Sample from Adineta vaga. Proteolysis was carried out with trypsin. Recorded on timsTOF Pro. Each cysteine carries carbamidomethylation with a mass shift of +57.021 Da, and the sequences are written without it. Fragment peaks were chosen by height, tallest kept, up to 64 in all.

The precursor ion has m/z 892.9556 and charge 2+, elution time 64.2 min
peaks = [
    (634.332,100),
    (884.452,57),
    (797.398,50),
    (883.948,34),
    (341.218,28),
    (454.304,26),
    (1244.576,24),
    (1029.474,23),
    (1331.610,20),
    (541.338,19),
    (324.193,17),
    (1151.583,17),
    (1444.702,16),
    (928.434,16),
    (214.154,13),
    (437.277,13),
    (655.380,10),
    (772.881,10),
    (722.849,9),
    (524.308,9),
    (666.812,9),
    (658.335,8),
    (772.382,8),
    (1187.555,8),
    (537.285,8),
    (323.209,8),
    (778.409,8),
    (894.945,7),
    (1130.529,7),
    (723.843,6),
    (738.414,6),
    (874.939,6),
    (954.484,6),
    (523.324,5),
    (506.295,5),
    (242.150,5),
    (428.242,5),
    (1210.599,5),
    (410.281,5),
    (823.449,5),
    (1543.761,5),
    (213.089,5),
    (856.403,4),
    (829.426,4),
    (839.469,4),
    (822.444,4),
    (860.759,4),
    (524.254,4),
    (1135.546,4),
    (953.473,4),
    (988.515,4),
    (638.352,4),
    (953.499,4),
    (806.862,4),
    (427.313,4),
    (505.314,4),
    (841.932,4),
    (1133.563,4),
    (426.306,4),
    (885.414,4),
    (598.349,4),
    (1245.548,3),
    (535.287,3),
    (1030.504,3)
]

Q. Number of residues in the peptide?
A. Residue count: 17.

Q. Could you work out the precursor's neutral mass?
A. First m/z − 1.00728, then × 2: 1783.897 Da.

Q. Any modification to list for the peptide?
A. None.

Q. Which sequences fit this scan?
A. QIVLSGGTTMYPGFGTR (99%)

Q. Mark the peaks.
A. 214.154 [a2], 242.150 [b2], 323.209 [b3-H2O], 324.193 [b3-NH3], 341.218 [b3], 426.306 [a4], 437.277 [b4-NH3], 454.304 [b4], 523.324 [b5-H2O], 524.308 [b5-NH3], 537.285 [y5], 541.338 [b5], 598.349 [b6], 634.332 [y6], 638.352 [b7-NH3], 655.380 [b7], 722.849 [y14^2+], 738.414 [b8-H2O], 772.382 [y15^2+], 772.881 [y15^2+ iso1], 797.398 [y7], 839.469 [b9-H2O], 883.948 [parent-H2O^2+], 884.452 [parent-NH3^2+], 928.434 [y8], 988.515 [b10], 1029.474 [y9], 1130.529 [y10], 1133.563 [b11-H2O], 1151.583 [b11], 1187.555 [y11], 1244.576 [y12], 1331.610 [y13], 1444.702 [y14], 1543.761 [y15]

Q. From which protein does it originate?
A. Actin-related protein 2 (EDS130_LOCUS3919, A0A813RLS7, Adineta ricciae), residues 300 to 316 (shared; other genes: 7).

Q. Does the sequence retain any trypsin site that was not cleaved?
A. None present.

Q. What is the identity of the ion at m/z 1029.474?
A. Assignment for m/z 1029.474: y9, i.e. the last 9 residues (TMYPGFGTR), charge 1+.